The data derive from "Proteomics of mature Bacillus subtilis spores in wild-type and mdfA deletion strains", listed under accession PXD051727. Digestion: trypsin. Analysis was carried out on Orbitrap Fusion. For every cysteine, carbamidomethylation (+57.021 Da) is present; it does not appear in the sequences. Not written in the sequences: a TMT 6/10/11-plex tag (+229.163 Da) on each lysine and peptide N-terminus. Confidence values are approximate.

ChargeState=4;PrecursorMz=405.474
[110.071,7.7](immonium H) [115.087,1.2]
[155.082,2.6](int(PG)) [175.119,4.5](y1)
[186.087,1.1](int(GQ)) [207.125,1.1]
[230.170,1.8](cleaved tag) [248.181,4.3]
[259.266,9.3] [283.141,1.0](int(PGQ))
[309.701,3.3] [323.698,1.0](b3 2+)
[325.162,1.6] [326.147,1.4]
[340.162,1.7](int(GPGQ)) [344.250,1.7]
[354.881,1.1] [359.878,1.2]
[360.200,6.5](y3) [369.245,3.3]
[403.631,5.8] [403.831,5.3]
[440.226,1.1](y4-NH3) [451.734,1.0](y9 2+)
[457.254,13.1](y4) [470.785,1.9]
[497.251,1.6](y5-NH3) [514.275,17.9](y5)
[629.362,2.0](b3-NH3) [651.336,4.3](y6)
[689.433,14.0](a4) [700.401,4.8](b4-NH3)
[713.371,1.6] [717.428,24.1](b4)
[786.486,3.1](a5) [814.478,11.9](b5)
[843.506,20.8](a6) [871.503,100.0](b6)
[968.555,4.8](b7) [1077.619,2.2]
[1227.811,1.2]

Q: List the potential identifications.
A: {"RPYAPGPHGPGQR": "99%"}

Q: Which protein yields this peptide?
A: Small ribosomal subunit protein uS4 (rpsD, P21466), residues 29 to 41.